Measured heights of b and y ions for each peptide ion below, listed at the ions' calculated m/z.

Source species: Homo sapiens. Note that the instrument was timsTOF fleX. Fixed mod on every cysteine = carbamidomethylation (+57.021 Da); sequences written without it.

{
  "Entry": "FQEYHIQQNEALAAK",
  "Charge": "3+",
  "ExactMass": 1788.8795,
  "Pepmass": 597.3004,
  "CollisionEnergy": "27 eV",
  "productMz": [276.134,405.177,602.351,611.831,659.297,693.362,716.394,751.357,757.884,821.913,822.394,844.452,972.511,1222.654],
  "y": [1.000,0.489,0.355,0.889,0.933,0.222,0.456,0.622,0.789,0.822,0.745,0.522,0.611,0.478],
  "ion": ["b2","b3","y6","y11²⁺","b10²⁺","y12²⁺","y7","b12²⁺","y13²⁺","y14²⁺","b14²⁺","y8","y9","y11"]
}

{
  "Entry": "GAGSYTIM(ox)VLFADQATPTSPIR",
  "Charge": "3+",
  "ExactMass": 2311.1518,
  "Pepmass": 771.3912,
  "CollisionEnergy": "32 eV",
  "productMz": [385.256,436.183,472.288,537.230,573.336,670.388,758.412,771.436,797.350,842.473,896.418,970.532,1009.502,1156.571,1156.596,1227.608,1470.693,1642.778],
  "y": [0.468,0.117,0.327,0.345,0.333,1.000,0.298,0.526,0.187,0.784,0.251,0.316,0.468,0.345,0.187,0.076,0.140,0.076],
  "ion": ["y3","b5","y4","b6","y5","y6","y14²⁺","y7","b8","y8","b9","y9","b10","b11","y11","b12","b14","b16"]
}

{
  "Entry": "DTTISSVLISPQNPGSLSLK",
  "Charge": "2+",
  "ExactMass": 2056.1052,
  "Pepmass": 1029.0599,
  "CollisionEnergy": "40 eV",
  "productMz": [431.214,460.313,518.246,701.419,704.346,815.462,817.430,930.514,1017.546,1040.573,1127.605,1240.690,1353.774],
  "y": [0.506,0.506,1.000,0.595,0.658,0.228,0.519,0.835,0.316,0.114,0.949,0.266,0.633],
  "ion": ["b4","y4","b5","y7","b7","y8","b8","b9","b10","y10","y11","y12","y13"]
}

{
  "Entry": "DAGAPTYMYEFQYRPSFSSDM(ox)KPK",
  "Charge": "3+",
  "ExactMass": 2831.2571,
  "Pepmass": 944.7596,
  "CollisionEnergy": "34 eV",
  "productMz": [244.093,315.130,412.183,513.230,519.296,676.294,793.885,807.334,939.412,1013.472,1078.993,1211.048,1259.574,1323.604],
  "y": [0.583,0.494,0.275,0.769,0.604,0.483,0.945,0.417,1.000,0.857,0.549,0.549,0.824,0.417],
  "ion": ["b3","b4","b5","b6","y4","b7","y13²⁺","b8","b16²⁺","y16²⁺","y17²⁺","y19²⁺","y20²⁺","y22²⁺"]
}